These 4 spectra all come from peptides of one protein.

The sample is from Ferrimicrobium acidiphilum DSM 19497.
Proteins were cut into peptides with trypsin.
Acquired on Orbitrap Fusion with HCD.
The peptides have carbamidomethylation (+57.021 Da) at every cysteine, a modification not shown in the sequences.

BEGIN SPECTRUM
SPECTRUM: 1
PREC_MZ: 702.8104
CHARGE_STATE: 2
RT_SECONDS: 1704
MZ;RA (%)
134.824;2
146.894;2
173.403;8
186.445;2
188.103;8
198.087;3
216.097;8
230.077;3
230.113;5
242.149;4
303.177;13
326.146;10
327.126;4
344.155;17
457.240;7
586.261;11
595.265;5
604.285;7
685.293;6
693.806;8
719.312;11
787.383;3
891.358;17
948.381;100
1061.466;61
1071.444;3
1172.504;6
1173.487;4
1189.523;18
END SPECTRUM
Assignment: NTQLGGDDWDQR
Posterior probability: 0.99
Peak identities:
303.18  y2
604.29  y4
719.31  y5
891.36  y7
948.38  y8
1061.47  y9
1189.52  y10
595.27  y10(2+)
216.10  b2
344.16  b3
457.24  b4
1172.50  y10-NH3
586.26  y10-H2O(2+)
198.09  b2-H2O
326.15  b3-H2O
327.13  b3-NH3
188.10  a2
693.81  parent-H2O(2+)
230.08  GGD internal
230.11  TQ internal
242.15  QL internal

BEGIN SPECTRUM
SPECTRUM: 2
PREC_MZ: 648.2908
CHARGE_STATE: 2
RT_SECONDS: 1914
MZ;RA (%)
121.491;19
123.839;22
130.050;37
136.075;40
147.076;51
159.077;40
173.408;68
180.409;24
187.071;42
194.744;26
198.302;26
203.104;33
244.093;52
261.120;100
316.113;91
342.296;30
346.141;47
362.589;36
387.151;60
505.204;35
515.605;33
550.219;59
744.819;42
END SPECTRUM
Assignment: DAEAYLGDTVNQ
Posterior probability: 0.99
Peak identities:
147.08  y1
261.12  y2
187.07  b2
316.11  b3
387.15  b4
550.22  b5
130.05  y1-NH3
244.09  y2-NH3
159.08  a2
136.08  imm Y

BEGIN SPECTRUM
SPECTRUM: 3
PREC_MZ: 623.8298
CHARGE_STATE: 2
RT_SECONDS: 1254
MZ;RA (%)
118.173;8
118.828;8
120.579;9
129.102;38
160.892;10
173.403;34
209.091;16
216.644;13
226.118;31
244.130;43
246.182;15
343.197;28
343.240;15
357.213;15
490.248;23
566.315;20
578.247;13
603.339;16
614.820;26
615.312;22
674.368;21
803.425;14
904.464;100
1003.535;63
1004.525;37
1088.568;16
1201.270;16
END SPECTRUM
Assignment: DKVTEALN[Deamidated]EVK
Posterior probability: 0.98
Peak identities:
246.18  y2
490.25  y4
603.34  y5
674.37  y6
803.43  y7
904.46  y8
1003.54  y9
566.32  y10(2+)
244.13  b2
343.20  b3
129.10  y1-H2O
357.21  y3-H2O
226.12  b2-H2O
614.82  parent-H2O(2+)
615.31  parent-NH3(2+)

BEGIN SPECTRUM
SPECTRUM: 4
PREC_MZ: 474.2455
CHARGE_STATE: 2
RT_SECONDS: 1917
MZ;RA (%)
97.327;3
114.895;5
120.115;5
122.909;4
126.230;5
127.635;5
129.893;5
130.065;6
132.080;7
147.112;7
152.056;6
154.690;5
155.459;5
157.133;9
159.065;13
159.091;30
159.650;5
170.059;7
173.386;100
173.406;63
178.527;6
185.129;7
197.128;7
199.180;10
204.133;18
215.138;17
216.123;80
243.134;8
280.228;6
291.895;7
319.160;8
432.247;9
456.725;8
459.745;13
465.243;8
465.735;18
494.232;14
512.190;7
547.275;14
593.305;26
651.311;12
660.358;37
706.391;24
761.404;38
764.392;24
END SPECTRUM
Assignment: WTIDIDGK
Posterior probability: 0.99
Peak identities:
147.11  y1
204.13  y2
319.16  y3
432.25  y4
547.28  y5
660.36  y6
761.40  y7
465.24  parent-H2O(2+)
465.74  parent-NH3(2+)
159.09  imm W

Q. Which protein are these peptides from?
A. Chaperone protein DnaK (dnaK, A0A0D8FY77).

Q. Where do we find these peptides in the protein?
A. WTIDIDGK (77-84), DAEAYLGDTVNQ (102-113), NTQLGGDDWDQR (196-207), DKVTEALNEVK (535-545).

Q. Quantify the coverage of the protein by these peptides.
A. Sequence coverage: 43/618 residues, 7%.